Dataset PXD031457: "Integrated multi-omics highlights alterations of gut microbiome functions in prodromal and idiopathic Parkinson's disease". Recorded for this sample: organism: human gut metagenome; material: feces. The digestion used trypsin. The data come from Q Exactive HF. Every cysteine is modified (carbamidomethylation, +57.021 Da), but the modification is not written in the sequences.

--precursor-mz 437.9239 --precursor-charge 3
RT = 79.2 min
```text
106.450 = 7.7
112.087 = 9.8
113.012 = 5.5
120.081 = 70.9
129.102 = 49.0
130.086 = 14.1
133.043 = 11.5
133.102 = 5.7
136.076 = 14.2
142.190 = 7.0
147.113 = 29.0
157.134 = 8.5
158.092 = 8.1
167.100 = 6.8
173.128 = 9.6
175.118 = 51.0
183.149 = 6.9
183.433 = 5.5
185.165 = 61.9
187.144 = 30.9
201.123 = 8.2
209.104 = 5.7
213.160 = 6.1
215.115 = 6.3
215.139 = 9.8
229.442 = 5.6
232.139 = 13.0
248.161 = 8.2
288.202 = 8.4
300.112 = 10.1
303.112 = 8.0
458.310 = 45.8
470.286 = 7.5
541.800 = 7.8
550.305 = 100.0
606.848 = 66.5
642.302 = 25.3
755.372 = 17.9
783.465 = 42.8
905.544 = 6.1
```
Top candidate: VLCRPIDLLGR
Confidence: 99%
Precursor error: +0.5 ppm | Explained intensity: 53% | Backbone bonds with an ion: 7 of 10
Fragment matches:
m/z 550.305: y(9)++
m/z 606.848: y(10)++
m/z 185.165: a(2)+
m/z 175.118: y(1)+
m/z 458.310: y(4)+
m/z 783.465: y(7)+
m/z 232.139: y(2)+
m/z 133.043: imm. C(cam)
m/z 112.087: imm. R-NH3
m/z 158.092: y(1)-NH3+
m/z 541.800: y(9)-NH3++
m/z 470.286: y(8)++
m/z 215.115: y(2)-NH3+
m/z 213.160: b(2)+